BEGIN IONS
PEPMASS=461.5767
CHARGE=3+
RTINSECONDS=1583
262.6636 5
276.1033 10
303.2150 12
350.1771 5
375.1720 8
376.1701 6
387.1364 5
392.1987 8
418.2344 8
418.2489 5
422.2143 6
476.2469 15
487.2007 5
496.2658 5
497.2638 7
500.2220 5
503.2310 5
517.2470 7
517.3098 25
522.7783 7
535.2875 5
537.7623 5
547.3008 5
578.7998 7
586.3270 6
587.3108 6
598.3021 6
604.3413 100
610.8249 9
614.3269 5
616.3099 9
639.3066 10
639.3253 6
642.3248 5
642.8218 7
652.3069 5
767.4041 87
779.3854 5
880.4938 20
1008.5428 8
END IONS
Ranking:
  VGAM(+15.99)QLYSVDRK, near certain
Modified residues: oxidation on M4 | Formula: C59H99N17O19S | Monoisotopic mass: 1381.7024 Da | Precursor mass error: +4.3 ppm | Share of listed intensity explained: 70% | Precursor neutral mass: 1381.708 Da | Termini: one end was not made by the enzyme | Stretches of unproven order: G2-M4, R11-K12
Interpreted peaks:
303.22,y(2)
418.23,y(3)
517.31,y(4)
604.34,y(5)
767.40,y(6)
880.49,y(7)
1008.54,y(8)
642.32,y(11)^2
375.17,b(4)
503.23,b(5)
616.31,b(6)
779.39,b(7)
586.33,y(5)-H2O
587.31,y(5)-NH3
496.27,y(8)-NH3^2
598.30,b(6)-H2O
276.10,internal M(+15.99)Q
642.82,y(11)^2 M+1

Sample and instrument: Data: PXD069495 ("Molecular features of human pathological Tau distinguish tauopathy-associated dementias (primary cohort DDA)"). Taxon: Homo sapiens. Recorded for this sample: material: cerebral cortex; clinical group: chronic traumatic encephalopathy; extract: sarkosyl-insoluble fraction. Digestion of the proteins employed trypsin. Mass spectrometer: timsTOF Pro.